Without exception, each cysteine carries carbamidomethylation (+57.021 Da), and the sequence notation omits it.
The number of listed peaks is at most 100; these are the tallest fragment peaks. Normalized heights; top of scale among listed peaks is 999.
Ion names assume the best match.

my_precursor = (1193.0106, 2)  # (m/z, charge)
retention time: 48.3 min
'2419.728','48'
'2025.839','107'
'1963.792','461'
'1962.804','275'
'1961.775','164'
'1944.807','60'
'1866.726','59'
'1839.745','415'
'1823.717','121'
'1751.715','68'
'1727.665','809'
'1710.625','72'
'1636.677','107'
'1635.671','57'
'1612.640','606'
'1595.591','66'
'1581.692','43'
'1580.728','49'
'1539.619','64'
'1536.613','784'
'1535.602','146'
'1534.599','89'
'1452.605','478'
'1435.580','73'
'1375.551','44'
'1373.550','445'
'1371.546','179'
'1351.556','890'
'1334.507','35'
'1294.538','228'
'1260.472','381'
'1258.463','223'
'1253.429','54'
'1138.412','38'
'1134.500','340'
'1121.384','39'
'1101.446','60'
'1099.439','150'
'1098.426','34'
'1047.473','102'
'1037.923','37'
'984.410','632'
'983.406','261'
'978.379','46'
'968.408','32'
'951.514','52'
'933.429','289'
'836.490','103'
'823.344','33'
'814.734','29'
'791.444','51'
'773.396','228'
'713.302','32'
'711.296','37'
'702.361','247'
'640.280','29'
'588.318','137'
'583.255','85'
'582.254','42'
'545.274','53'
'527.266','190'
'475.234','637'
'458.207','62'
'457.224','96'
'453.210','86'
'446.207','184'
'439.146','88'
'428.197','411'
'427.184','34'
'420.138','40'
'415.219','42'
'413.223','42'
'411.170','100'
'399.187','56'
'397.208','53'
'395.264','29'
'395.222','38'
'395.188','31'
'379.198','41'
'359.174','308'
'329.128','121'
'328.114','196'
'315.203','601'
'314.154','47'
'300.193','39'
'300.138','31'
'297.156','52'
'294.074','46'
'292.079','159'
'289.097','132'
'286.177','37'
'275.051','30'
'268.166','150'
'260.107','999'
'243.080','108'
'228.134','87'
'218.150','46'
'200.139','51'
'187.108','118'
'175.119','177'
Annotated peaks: 218.15 (y(2)), 315.20 (y(3)), 475.23 (y(4)), 588.32 (y(5)), 702.36 (y(6)), 1047.47 (y(9)), 1134.50 (y(10)), 1294.54 (y(11)), 1351.56 (y(12)), 1727.67 (y(15)), 260.11 (b(2)), 359.17 (b(3)), 446.21 (b(4)), 545.27 (b(5)), 1452.61 (b(13)), 200.14 (y(2)-H2O), 457.22 (y(4)-H2O), 458.21 (y(4)-NH3), 1710.63 (y(15)-NH3), 1823.72 (y(16)-NH3), 243.08 (b(2)-NH3), 428.20 (b(4)-H2O), 527.27 (b(5)-H2O), 1595.59 (b(14)-NH3), 187.11 (int. VS), 228.13 (int. QV), 268.17 (int. VSV-H2O), 286.18 (int. VSV), 300.19 (int. SVL), 329.13 (int. CPA), 415.22 (int. SVLD)
ID: MQVSVLDCTGCSNCANICPAK
Confidence: firm
Modifications: only the fixed ones | Elemental formula: C93H157N29O34S5 | Share of listed intensity explained: 47% | Source protein: Pyruvate:ferredoxin (Flavodoxin) oxidoreductase (nifJ, A0AAE6IUL6) | Location: 738-758 | Observed mass: 2384.007 Da | Order taken from the database: M1-Q2, D7-T9, C14-A15, A20-K21

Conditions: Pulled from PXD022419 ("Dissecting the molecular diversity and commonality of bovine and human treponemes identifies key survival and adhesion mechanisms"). The digestion used trypsin. Tandem mass spectra were obtained on Q Exactive.